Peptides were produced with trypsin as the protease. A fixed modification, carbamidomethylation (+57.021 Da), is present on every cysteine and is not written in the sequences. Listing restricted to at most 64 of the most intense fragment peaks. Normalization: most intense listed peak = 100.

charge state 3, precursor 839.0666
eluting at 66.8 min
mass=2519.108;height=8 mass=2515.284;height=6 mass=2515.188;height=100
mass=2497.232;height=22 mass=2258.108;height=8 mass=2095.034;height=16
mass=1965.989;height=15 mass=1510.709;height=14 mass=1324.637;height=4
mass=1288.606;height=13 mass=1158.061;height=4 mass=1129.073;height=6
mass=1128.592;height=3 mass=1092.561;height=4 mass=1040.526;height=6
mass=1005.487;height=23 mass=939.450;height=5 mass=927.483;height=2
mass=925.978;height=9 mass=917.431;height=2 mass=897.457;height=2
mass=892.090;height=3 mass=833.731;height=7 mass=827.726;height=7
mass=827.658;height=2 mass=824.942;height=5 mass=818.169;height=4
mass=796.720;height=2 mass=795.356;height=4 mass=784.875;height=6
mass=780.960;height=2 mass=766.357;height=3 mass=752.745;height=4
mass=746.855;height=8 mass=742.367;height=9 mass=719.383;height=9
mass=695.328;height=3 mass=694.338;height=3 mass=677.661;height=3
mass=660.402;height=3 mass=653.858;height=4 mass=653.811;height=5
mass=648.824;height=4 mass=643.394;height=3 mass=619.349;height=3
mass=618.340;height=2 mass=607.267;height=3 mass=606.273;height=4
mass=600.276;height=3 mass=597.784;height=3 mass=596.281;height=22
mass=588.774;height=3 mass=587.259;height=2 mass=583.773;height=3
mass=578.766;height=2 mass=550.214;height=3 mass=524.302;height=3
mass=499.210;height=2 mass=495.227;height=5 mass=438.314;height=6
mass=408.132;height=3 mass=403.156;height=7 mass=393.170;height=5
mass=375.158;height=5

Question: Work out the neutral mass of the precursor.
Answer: M = (m/z − 1.00728) × 3 = 2514.178 Da.

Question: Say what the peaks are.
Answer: 403.16 -> b4-H2O, 499.21 -> b9++, 550.21 -> b5, 596.28 -> y10++, 606.27 -> b11++, 618.34 -> y5, 653.81 -> b12-H2O++, 694.34 -> y12-H2O++, 719.38 -> y6, 746.86 -> b13-H2O++, 897.46 -> y15++, 925.98 -> y16++, 1005.49 -> y9, 1158.06 -> y20++, 1324.64 -> b12, 1510.71 -> b13, 1965.99 -> y17, 2095.03 -> y18, 2258.11 -> y19, 2515.19 -> p

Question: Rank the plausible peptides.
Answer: EAGYEDGFKLTLWGDNTTQEIK - almost certain

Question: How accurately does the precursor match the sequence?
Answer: theoretical_mz=839.0711; error=-5.4 ppm.

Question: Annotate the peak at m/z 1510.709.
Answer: Peak at m/z 1510.709, assigned b13: the first 13 residues (EAGYEDGFKLTLW), charge 1+.

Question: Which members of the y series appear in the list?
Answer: y5, y6, y9, y10, y15, y16, y17, y18, y19 and y20.

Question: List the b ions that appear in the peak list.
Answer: b5, b9, b11, b12 and b13.